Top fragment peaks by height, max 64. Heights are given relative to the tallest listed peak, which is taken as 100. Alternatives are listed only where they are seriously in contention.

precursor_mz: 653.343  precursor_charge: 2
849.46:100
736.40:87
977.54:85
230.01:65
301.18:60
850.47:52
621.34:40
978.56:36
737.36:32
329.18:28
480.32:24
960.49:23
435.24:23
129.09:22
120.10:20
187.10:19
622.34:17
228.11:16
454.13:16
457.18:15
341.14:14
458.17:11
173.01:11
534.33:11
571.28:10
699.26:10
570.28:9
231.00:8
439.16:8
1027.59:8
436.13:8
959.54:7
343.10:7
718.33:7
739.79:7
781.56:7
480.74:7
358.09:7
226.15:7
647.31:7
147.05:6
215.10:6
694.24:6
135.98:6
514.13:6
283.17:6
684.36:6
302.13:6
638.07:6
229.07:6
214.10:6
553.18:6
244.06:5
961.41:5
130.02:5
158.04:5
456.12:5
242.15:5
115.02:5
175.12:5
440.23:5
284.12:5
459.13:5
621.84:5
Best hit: GGDVQLDSVRIF
P(correct): 0.99
PTMs: none | Calculated monoisotopic mass: 1304.6725 Da | Backbone bonds with an ion: 9 of 11 | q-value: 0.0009 | Source protein: Galectin-7 (LGALS7, P47929) | Location: 125-136 | Protein's organism: Homo sapiens | Stretches of unproven order: I11-F12
Fragment matches:
- b2, 115.02
- immonium F, 120.10
- b3, 230.01
- a4, 301.18
- b4, 329.18
- y3, 435.24
- y3 M+1, 436.13
- b5-H2O, 439.16
- b5, 457.18
- y8-H2O++, 480.32
- y4, 534.33
- b6-NH3, 553.18
- b6, 570.28
- y5, 621.34
- y6-H2O, 718.33
- y6, 736.40
- y6 M+1, 737.36
- y7, 849.46
- y7 M+1, 850.47
- y8-H2O, 959.54
- y8-NH3, 960.49
- y8-NH3 M+1, 961.41
- y8, 977.54
- y8 M+1, 978.56
- b10, 1027.59

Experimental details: Sample from Homo sapiens. Conditions of this sample: material: cervical cytology cells (ThinPrep liquid-based sample); method: Orbitrap Fusion Lumos, DDA. Peptides were produced with trypsin as the protease. The fragment scans are low resolution (about ±0.5 m/z).